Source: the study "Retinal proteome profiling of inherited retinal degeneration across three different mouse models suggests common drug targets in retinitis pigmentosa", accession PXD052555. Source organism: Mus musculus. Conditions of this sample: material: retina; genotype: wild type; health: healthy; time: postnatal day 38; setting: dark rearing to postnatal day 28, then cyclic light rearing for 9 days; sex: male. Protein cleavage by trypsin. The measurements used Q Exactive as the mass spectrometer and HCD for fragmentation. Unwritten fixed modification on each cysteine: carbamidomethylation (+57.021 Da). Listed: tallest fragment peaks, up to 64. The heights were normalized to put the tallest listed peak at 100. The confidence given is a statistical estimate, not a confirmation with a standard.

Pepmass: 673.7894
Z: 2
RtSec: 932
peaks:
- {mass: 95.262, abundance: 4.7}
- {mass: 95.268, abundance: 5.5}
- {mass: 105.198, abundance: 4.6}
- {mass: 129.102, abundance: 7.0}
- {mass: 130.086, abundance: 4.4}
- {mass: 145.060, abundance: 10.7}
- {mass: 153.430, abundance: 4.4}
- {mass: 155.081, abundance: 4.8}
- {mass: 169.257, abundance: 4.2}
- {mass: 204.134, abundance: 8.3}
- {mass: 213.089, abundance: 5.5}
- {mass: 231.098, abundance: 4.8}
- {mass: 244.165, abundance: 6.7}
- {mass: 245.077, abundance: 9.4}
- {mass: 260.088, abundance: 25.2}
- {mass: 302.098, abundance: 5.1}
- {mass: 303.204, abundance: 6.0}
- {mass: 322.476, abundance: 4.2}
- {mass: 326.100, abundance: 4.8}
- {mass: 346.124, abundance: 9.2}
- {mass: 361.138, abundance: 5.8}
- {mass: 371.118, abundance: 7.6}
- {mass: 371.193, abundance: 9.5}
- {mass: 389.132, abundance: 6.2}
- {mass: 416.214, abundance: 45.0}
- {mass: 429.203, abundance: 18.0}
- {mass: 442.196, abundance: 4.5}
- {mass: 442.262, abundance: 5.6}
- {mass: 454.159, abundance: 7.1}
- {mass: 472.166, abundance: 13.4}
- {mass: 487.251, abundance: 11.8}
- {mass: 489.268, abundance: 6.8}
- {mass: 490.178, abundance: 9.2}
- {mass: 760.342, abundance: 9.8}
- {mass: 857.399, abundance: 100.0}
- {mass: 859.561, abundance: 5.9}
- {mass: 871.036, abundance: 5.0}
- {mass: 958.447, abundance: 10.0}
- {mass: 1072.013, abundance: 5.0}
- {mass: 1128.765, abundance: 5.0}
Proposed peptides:
#1 SGDETPGSEAPGDK [0.99]
Modified residues: none | Explained intensity: 76% | Cleavages seen: 7 of 13 | Residues whose order the peaks leave open: S1-G2, G7-E9, P11-K14
Peaks accounted for: y9 (857.399), y4 (416.214), b3 (260.088), y9²⁺ (429.203), b5-H2O (472.166), y5 (487.251), b2 (145.060), y10 (958.447), y8 (760.342), int DE (245.077), int DET (346.124), b5 (490.178), b4-H2O (371.118), y1-H2O (129.102), b4 (389.132), a4 (361.138), int ET-H2O (213.089), int GDE (302.098), int ET (231.098), int PG (155.081), int PGSEA (442.196), y1-NH3 (130.086)